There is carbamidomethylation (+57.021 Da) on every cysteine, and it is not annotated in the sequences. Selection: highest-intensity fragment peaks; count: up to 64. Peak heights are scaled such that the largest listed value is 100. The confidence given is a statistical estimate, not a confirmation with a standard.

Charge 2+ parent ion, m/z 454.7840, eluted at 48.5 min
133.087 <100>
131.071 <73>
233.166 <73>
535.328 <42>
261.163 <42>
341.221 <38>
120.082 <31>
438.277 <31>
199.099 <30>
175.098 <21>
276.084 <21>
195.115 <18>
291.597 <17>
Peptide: IFLPPPPK - secure
Elemental formula: C47H73N9O9; Precursor mass error: +0.4 ppm; Matched intensity: 51%; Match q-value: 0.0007; Measured neutral mass: 907.553 Da; Order not shown by the fragments: I1-F2, P6-K8
Marked peaks:
133.087 <100> "none"
131.071 <73> "none"
233.166 <73> "a2"
535.328 <42> "y5"
261.163 <42> "b2"
341.221 <38> "y3"
120.082 <31> "imm F"
438.277 <31> "y4"
199.099 <30> "none"
175.098 <21> "none"
276.084 <21> "none"
195.115 <18> "internal PP"
291.597 <17> "none"

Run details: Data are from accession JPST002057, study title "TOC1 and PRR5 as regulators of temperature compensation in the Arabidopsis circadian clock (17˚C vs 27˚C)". The sample is from Arabidopsis thaliana. Proteins were cut into peptides with trypsin. The instrument was Orbitrap Exploris 480, and the fragmentation method was HCD.